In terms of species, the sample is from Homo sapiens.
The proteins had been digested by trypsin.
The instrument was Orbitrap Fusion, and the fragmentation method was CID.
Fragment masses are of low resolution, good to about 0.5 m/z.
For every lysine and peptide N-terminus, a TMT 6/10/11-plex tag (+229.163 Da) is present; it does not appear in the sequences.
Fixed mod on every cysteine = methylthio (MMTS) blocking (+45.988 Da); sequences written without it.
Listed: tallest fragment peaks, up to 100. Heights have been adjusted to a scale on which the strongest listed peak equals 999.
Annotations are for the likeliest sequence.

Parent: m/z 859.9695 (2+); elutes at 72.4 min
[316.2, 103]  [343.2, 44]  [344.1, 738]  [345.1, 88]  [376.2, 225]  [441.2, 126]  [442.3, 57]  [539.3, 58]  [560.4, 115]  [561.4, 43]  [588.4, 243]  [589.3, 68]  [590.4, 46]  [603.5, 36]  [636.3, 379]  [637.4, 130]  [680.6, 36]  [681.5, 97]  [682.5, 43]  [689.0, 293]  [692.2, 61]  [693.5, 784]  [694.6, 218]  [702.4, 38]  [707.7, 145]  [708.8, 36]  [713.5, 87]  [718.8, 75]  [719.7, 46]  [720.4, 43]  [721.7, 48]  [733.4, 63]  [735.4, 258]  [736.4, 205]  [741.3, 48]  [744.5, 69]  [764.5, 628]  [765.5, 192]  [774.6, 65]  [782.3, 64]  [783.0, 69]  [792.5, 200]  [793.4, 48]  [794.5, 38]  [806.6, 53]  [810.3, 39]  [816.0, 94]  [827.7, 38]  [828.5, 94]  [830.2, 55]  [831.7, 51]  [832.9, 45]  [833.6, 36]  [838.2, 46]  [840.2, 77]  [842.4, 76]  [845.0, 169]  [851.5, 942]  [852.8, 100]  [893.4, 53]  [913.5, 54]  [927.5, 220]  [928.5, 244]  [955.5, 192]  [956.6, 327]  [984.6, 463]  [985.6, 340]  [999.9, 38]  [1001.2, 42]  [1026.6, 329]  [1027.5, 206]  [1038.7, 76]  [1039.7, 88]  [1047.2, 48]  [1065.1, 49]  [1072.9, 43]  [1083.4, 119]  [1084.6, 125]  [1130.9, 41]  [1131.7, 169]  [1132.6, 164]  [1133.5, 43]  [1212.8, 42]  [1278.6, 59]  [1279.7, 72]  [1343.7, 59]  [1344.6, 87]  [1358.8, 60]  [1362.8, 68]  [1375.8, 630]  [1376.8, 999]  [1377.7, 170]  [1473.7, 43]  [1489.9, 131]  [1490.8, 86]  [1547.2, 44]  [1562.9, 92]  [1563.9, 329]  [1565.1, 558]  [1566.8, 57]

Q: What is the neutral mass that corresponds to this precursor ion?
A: (m/z − 1.00728) × 2 = 1717.924 Da.

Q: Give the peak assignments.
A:
- 376.2: y_1
- 539.3: y_2
- 636.3: y_3
- 693.5: y_4
- 764.5: y_5
- 927.5: y_6
- 984.6: y_7
- 1131.7: y_8
- 1278.6: y_9
- 1375.8: y_10
- 344.1: b_1
- 441.2: b_2
- 588.4: b_3
- 735.4: b_4
- 792.5: b_5
- 955.5: b_6
- 1026.6: b_7
- 1083.4: b_8
- 1343.7: b_10
- 1358.8: y_10-NH3
- 774.6: b_5-H2O
- 316.2: a_1
- 560.4: a_3
- 589.3: b_3 13C
- 637.4: y_3 13C
- 694.6: y_4 13C
- 765.5: y_5 13C
- 793.4: b_5 13C
- 985.6: y_7 13C
- 1027.5: b_7 13C

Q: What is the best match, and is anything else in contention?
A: NPFFGYAGPYK (confidence 99%)

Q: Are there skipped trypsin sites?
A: There are none.

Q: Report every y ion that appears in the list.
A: y1, y2, y3, y4, y5, y6, y7, y8, y9 and y10.

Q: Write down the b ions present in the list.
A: b1, b2, b3, b4, b5, b6, b7, b8 and b10.

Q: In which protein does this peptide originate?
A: Long-chain fatty acid transport protein 6 (SLC27A6, Q9Y2P4), residues 432 to 442.